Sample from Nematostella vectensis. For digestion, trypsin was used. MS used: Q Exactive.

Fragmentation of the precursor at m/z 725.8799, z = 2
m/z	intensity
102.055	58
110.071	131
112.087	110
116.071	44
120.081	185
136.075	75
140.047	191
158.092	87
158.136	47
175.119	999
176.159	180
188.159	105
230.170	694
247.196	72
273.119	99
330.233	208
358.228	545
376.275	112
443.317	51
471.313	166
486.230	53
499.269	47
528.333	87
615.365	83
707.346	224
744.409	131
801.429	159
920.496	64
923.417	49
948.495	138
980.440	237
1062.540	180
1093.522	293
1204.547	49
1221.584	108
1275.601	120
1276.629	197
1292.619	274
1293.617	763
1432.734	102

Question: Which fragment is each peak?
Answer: Imm-E at 102.055 | Imm-R-NH3 at 112.087 | Imm-F at 120.081 | y1-NH3 at 158.092 | y1 at 175.119 | tag ion at 230.170 | y2-NH3 at 273.119 | a1 at 330.233 | b1 at 358.228 | a2 at 443.317 | b2 at 471.313 | y4-NH3 at 486.230 | b3 at 528.333 | b4 at 615.365 | y6 at 707.346 | b5 at 744.409 | b6 at 801.429 | a7 at 920.496 | y8 at 923.417 | b7 at 948.495 | y9 at 980.440 | b8 at 1062.540 | y10 at 1093.522 | b10 at 1276.629

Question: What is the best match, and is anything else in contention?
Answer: [+229.1629]-QIGSEGFNVDR
Match probability: 99%

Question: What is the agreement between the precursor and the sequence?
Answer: Theoretical m/z 725.8780; mass error +2.6 ppm.

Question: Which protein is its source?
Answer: LIM domain-binding protein 3 (ldb3, I2G9D3), residues 507 to 517; number of other genes with the same peptide: 1.